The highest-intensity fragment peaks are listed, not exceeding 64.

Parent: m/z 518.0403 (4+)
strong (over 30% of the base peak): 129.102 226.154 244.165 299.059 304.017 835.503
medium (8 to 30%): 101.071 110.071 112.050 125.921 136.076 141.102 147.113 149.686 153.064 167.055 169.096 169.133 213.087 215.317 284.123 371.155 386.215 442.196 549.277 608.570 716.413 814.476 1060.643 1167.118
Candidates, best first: {"APDSAPVAQATPKPAPKPTPK": 0.90}
Calculated monoisotopic mass: 2068.1317 Da; Backbone bonds with an ion: 9 of 20; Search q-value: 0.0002; From protein: histidine kinase (cheA, A0AAI8QHY6); Measured neutral mass: 2068.132 Da; Stretches of unproven order: A1-P2, P6-V7, A8-T11, P12-K13, P14-T19
Identified fragments: 101.071 immonium Q, 129.102 y_1-H2O, 141.102 a_2, 147.113 y_1, 169.096 b_2, 226.154 y_2-H2O, 244.165 y_2, 284.123 b_3, 371.155 b_4, 442.196 b_5, 716.413 y_14++, 814.476 y_16++, 835.503 y_8, 1060.643 y_10

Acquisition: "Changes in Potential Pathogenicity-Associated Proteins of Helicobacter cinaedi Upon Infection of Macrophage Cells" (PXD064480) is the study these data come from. In terms of species, the sample is from Helicobacter cinaedi CCUG 18818 = ATCC BAA-847. Experimental condition: strain: ATCC BAA-847. Enzyme: trypsin. Instrument used: Q Exactive HF.